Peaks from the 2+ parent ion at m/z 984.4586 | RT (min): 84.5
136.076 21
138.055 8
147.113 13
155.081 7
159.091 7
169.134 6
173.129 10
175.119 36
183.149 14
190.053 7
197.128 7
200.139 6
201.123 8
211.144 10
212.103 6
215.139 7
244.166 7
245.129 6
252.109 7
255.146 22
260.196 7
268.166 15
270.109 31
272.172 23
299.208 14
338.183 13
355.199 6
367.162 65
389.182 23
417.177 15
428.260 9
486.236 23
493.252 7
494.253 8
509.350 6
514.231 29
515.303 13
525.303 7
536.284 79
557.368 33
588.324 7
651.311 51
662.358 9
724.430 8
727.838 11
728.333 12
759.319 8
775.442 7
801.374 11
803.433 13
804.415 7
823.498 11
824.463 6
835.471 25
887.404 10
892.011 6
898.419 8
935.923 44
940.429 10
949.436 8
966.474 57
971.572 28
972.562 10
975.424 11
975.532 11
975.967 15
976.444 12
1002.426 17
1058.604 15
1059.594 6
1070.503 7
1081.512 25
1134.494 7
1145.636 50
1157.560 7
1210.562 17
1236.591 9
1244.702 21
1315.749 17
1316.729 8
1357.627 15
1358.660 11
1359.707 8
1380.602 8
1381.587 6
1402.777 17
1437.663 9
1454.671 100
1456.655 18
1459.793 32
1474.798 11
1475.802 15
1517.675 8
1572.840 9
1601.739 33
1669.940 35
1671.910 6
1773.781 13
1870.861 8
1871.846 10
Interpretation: PPGDFPFEDYSQHIYR (0.99)
Formula: C92H122N22O27
Precursor mass error: +9.0 ppm
From protein: Formin-binding protein 1-like (FNBP1L, Q5T0N5)
Protein's organism: Homo sapiens
Peptide ends: one end was not made by the enzyme
Order not fixed by the main ion series: G3-D4, Y10-Q12
Ion assignments: 136.076 [imm Y], 175.119 [y1], 270.109 [internal PGD], 338.183 [y2], 367.162 [b4], 417.177 [internal PGDF], 486.236 [a5], 514.231 [b5], 588.324 [y4], 727.838 [y11^2+], 759.319 [b13^2+], 801.374 [y12^2+], 887.404 [b8], 935.923 [y15^2+], 949.436 [y7-17], 966.474 [y7], 1002.426 [b9], 1081.512 [y8], 1210.562 [y9], 1357.627 [y10], 1380.602 [b12], 1437.663 [y11-17], 1454.671 [y11], 1601.739 [y12], 1773.781 [y14], 1870.861 [y15]

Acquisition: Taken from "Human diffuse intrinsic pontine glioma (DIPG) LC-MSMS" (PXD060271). The sample analysed here came from Homo sapiens. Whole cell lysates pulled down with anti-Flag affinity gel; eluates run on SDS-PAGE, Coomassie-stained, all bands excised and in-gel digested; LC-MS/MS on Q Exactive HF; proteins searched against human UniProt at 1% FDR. Protease for the digest: trypsin. Which instrument and fragmentation? Q Exactive HF and HCD.